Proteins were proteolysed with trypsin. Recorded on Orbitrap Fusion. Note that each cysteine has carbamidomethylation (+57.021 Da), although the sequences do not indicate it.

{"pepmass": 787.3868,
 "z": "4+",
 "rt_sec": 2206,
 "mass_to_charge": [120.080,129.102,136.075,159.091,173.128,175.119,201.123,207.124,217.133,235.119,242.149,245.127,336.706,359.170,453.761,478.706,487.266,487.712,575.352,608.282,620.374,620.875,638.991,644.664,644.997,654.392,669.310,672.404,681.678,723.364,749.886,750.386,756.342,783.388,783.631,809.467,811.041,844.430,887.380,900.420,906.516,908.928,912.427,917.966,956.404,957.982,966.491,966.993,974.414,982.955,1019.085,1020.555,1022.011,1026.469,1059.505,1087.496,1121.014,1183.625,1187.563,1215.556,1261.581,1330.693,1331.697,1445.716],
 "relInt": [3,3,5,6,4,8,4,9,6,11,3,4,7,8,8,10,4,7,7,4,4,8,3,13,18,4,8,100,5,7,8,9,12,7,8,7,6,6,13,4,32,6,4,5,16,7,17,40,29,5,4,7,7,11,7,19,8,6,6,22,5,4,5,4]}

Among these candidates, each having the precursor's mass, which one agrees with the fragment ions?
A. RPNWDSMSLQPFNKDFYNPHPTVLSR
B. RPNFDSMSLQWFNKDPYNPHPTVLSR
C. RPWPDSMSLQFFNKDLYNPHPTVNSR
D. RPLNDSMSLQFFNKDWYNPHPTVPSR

Answer: A

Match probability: 0.99
Annotated peaks:
* 672.404 = y6
* 906.516 = y8
* 974.414 = b8
* 1215.556 = b10
* 1087.496 = b9
* 644.997 = y16(3+)+i
* 966.491 = y16(2+)
* 956.404 = b8-H2O
* 644.664 = y16(3+)
* 887.380 = b7
* 756.342 = b6
* 235.119 = internal PH
* 478.706 = b8-H2O(2+)
* 207.124 = internal PH-CO
* 669.310 = b5
* 1121.014 = b18(2+)
* 359.170 = internal PFN
* 453.761 = y8(2+)
* 175.119 = y1
* 575.352 = y5
* 957.982 = y16-NH3(2+)
* 809.467 = y7
* 1020.555 = y9
* 336.706 = y6(2+)
* 723.364 = y12(2+)
* 1059.505 = a9
* 1022.011 = y17-NH3(2+)
* 487.712 = b8(2+)
* 1187.563 = a10
* 159.091 = W immonium
* 1183.625 = y10
* 908.928 = b15(2+)
* 844.430 = y14(2+)
* 136.075 = Y immonium
* 917.966 = y15(2+)
* 1331.697 = y11+i
* 1330.693 = y11
* 654.392 = y6-H2O
* 608.282 = b10(2+)
* 173.128 = internal SL-CO
* 201.123 = internal SL
* 900.420 = b15-NH3(2+)
* 245.127 = y2-NH3
* 487.266 = internal PFNK
* 1445.716 = y12
* 242.149 = internal LQ
* 120.080 = F immonium